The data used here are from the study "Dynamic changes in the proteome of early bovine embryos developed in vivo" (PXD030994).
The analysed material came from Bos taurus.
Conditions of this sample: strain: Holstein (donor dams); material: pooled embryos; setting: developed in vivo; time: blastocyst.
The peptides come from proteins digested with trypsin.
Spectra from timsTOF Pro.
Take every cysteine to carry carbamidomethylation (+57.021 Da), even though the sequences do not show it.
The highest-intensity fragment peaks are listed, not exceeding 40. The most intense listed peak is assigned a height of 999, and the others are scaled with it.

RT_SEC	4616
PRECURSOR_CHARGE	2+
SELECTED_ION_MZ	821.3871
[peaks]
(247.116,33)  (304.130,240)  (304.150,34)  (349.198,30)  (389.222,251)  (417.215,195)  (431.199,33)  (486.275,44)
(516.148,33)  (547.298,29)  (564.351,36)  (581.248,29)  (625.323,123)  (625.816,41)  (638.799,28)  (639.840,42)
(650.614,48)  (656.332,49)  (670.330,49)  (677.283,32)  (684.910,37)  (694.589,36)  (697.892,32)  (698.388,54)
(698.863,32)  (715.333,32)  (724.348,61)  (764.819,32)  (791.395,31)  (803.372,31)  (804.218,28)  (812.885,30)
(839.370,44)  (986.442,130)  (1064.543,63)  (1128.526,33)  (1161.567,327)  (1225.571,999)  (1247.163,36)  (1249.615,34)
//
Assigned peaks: 724.348 (y6), 839.370 (y7), 986.442 (y8), 1128.526 (y10), 1225.571 (y11), 304.130 (b3), 417.215 (b4), 656.332 (b7), 1161.567 (y11-CH4SO), 389.222 (a4), 812.885 (prec-NH3(2+))
Match: M[Oxidation]VGIPAAFDMM[Oxidation]LTGR
Reliability: 0.50
Alternative assignments: M[Oxidation]VGIPAAFDM[Oxidation]MLTGR [0.40]
Positional isomers that this scan does not fully resolve.
From protein: enoyl-CoA hydratase (HADHA, A0A3Q1NDR1) | Location: 199-213